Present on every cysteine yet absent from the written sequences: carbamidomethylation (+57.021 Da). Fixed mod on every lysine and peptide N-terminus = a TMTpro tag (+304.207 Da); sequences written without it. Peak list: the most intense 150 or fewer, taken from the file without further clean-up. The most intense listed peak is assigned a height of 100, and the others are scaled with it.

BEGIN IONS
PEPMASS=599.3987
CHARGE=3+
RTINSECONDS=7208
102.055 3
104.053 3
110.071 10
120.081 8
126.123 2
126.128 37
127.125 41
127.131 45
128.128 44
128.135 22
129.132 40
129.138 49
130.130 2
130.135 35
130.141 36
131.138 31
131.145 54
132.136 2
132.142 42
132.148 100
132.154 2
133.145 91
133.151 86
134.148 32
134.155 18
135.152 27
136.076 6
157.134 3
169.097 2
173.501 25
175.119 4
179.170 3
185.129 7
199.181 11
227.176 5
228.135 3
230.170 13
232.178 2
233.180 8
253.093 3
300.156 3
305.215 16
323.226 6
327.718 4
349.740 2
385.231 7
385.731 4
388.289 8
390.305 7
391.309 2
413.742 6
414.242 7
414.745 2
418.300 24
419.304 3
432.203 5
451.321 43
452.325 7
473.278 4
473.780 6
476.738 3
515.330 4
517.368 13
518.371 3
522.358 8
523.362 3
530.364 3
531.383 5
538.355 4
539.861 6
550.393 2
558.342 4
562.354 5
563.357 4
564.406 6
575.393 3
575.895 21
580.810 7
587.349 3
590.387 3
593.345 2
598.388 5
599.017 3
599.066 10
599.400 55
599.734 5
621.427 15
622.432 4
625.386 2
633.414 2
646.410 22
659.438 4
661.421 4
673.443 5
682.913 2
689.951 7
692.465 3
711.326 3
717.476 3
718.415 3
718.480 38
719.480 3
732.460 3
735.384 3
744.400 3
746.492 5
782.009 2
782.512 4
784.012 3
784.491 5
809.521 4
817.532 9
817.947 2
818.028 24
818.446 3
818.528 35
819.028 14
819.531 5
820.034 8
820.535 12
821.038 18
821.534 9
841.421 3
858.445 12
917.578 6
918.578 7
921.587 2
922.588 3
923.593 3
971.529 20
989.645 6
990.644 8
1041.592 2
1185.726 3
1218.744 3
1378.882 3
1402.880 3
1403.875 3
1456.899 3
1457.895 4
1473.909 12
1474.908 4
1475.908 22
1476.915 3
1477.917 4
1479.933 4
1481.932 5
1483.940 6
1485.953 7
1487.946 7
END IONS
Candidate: ILN(+0.98)KPGLK [0.65]; alternatively LLN(+0.98)KPGLK [0.30]
Neutral mass: 1795.174 Da
Annotated peaks (best match): 132.148 -> tag reporter | 133.145 -> tag reporter | 133.151 -> tag reporter | 599.400 -> precursor^3 | 131.145 -> tag reporter | 129.138 -> tag reporter | 127.131 -> tag reporter | 128.128 -> tag reporter | 451.321 -> y1 | 132.142 -> tag reporter | 127.125 -> tag reporter | 129.132 -> tag reporter | 718.480 -> y4 | 126.128 -> tag reporter | 130.141 -> tag reporter | 130.135 -> tag reporter | 134.148 -> tag reporter | 131.138 -> tag reporter | 135.152 -> tag reporter | 418.300 -> b1 | 646.410 -> b3 | 128.135 -> tag reporter | 575.895 -> y5^2 | 134.155 -> tag reporter | 305.215 -> intact tag | 621.427 -> y3 | 452.325 -> y1 M+1 | 390.305 -> a1 | 689.951 -> y7^2 | 539.861 -> b4^2 | 564.406 -> y2 | 531.383 -> b2 | 599.734 -> precursor^3 M+1 | 673.443 -> b7^2 | 661.421 -> int. LN(+0.98)K | 622.432 -> y3 M+1 | 419.304 -> b1 M+1 | 1378.882 -> y7 | 719.480 -> y4 M+1 | 132.154 -> tag reporter | 130.130 -> tag reporter | 391.309 -> a1 M+1 | 126.123 -> tag reporter | 132.136 -> tag reporter | 633.414 -> y6^2

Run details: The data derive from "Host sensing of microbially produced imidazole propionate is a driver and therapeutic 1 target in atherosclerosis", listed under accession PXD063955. Origin (species): Mus musculus. Peptides were generated by digestion with trypsin. Spectra were recorded on Orbitrap Fusion using HCD fragmentation.